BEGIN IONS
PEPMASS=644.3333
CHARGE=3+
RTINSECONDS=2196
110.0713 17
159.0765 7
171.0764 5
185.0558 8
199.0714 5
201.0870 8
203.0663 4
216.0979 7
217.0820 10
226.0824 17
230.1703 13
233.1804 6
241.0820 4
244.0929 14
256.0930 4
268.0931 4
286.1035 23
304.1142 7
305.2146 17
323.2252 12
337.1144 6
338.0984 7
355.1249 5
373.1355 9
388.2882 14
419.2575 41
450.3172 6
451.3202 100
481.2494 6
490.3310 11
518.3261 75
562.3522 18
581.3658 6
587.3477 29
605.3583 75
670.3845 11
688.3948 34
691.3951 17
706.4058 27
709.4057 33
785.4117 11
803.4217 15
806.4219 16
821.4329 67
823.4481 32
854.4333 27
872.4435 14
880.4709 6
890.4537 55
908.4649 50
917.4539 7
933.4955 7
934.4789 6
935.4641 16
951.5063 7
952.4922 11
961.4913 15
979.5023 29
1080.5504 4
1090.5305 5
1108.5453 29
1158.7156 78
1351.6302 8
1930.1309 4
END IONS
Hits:
1) [TMTpro]-NVSTDSAENEEK[TMTpro] 0.99
Modified residues: a TMTpro tag on the N-terminus and a TMTpro tag on K12
Monoisotopic mass: 1929.9777 Da
Precursor error: +0.2 ppm
Share of listed intensity explained: 78%
Backbone bonds with an ion: 11 of 11
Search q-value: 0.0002
Protein: C-Jun-amino-terminal kinase-interacting protein 4 (Spag9, A0A0G2K6E8)
Position in protein: 327-338
Species: Rattus norvegicus
Precursor neutral mass: 1929.978 Da
Order not shown by the fragments: none
Ion assignments:
451.3202  y(1)
605.3583  b(3)
518.3261  b(2)
821.4329  b(5)
890.4537  b(6)-H2O
908.4649  b(6)
419.2575  b(1)
688.3948  b(4)-H2O
709.4057  y(3)
823.4481  y(4)
1108.5453  b(8)
979.5023  b(7)
587.3477  b(3)-H2O
706.4058  b(4)
286.1035  internal-STD-H2O
562.3522  y(2)-H2O
226.0824  internal-EN-H2O
305.2146  whole tag
691.3951  y(3)-H2O
806.4219  y(4)-NH3
935.4641  y(5)-NH3
803.4217  b(5)-H2O
961.4913  b(7)-H2O
244.0929  internal-EN
490.3310  a(2)
952.4922  y(5)
217.0820  internal-TD
373.1355  internal-ENE
201.0870  internal-AE
185.0558  internal-DS-H2O
1351.6302  b(10)
304.1142  internal-STD
951.5063  a(7)
216.0979  internal-EN-CO
159.0765  internal-SA
934.4789  y(5)-H2O
880.4709  a(6)
355.1249  internal-ENE-H2O
1090.5305  b(8)-H2O
199.0714  internal-TD-H2O
1080.5504  a(8)
203.0663  internal-DS

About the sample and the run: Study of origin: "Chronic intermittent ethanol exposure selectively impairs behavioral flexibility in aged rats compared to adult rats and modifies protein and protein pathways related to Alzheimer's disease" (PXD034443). Sample organism: Rattus norvegicus. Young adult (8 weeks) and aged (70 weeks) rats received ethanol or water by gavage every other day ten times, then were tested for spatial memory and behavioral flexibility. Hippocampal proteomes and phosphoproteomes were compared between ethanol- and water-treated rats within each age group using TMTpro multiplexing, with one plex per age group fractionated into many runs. Recorded for this sample: material: hippocampus; time: young adult (8 weeks old at start); tmt mix: ethanol gavage and water gavage rats; fraction: 11. The peptides result from digestion with trypsin. Instrument for these spectra: Q Exactive HF.